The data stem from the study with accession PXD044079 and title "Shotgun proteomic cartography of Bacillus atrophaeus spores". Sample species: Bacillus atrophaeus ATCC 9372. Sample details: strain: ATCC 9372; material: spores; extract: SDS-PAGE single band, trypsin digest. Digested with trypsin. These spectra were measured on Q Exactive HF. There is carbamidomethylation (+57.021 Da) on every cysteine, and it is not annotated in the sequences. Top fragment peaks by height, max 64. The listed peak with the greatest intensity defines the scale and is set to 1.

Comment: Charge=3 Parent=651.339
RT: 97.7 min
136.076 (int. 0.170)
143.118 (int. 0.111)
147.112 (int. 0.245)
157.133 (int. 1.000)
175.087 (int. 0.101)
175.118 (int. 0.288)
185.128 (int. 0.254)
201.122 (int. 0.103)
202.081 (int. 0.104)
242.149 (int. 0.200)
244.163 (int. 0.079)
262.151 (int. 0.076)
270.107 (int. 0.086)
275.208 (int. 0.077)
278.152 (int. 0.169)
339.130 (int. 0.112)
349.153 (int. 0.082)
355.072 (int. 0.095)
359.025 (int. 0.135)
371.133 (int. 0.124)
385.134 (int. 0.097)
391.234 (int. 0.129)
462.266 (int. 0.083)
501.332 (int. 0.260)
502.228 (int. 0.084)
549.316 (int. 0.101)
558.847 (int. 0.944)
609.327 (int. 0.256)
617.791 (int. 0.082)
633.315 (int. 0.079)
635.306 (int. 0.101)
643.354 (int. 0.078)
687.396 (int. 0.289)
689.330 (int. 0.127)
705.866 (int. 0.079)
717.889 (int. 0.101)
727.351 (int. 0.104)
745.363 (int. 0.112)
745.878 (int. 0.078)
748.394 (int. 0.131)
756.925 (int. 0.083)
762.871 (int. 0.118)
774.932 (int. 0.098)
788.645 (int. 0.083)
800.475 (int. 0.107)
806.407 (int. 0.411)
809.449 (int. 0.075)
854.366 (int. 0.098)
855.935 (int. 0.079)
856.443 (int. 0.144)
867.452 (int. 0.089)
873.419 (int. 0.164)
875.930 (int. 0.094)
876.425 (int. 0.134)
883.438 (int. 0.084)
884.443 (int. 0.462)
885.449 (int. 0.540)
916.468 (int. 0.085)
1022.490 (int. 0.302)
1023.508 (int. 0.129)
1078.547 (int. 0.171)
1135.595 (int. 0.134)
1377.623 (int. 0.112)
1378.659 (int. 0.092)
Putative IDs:
  AIGVSNFQIHHLEDLMK	very high
Modifications: none; Elemental formula: C87H138N24O25S; Theoretical neutral mass: 1950.9986 Da; Bond coverage: 13 of 16; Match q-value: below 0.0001; Species: Bacillus atrophaeus; Neutral mass: 1950.995 Da
Fragment annotation:
147.112,y1
278.152,y2
391.234,y3
635.306,y5
748.394,y6
885.449,y7
1022.490,y8
1135.595,y9
705.866,y11^2
762.871,y12^2
806.407,y13^2
855.935,y14^2
884.443,y15^2
185.128,b2
242.149,b3
875.930,y15-17^2
157.133,a2
202.081,internal SN
856.443,y14^2 isotope
876.425,y15-17^2 isotope
Probably mixed in: M[Oxidation]FIHTVQPGDSLFSISR, charge 3, m/z 651.00; its peaks: y1 175.118, y2 262.151, y4 462.266, b6 745.363, y7 809.449, y10 1078.547